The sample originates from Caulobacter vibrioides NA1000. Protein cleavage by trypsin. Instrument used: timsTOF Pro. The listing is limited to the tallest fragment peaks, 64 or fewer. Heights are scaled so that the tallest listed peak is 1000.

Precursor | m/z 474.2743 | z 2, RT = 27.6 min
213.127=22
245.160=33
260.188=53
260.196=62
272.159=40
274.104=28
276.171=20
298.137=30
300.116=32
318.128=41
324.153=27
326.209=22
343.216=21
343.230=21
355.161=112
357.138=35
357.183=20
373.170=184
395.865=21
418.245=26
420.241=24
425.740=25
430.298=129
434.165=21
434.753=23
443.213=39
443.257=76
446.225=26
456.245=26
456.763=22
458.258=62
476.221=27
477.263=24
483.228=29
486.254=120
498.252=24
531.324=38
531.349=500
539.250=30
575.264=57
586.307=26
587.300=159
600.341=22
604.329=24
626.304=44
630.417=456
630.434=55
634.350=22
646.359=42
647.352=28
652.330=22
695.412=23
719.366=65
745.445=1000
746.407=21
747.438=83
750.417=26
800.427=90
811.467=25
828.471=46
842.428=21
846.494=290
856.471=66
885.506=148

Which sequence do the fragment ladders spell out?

Taking the precursor at m/z 474.2743 with its charge of 2+, we get a neutral mass of 946.534 Da.

Series: y; read from: C-terminus; start: water plus a proton (19.018):
y2 260.196: +241.178 = possibly K + L/I
y4 430.298: +170.102 = possibly A + V, or G + L/I
y5 531.349: +101.051 = T
y6 630.417: +99.068 = V
y7 745.445: +115.028 = D
y8 846.494: +101.049 = T
Intact peptide (MH+) less the final y ion: 101.05 = T

The b ladder begins at 1.007 (a proton) and is read from the N-terminus:
b? 318.128: +317.121 = possibly M + W
b? 575.264: +257.136 = possibly A + W, or E + K, or R + T
MH+ - H2O - last b ion: 354.27 = a gap, not read here

The complement of y 430.298 lies 57.01 from b 575.264: G
The complement of y 260.196 lies 113.09 from b 575.264: L/I

Partial sequence: TTDVTGL<241.178>. L is written for L/I.

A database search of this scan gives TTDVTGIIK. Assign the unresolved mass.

IK accounts for the 241.178 gap (calc. 241.179).
Total: 946.534 Da calculated, 946.534 Da from the precursor.

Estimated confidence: very strong, 99%
Annotated peaks:
* 260.196 = y2
* 272.159 = int. TGI
* 300.116 = b3-H2O
* 318.128 = b3
* 373.170 = int. DVTG
* 430.298 = y4
* 531.349 = y5
* 575.264 = b6
* 630.417 = y6
* 745.445 = y7
* 846.494 = y8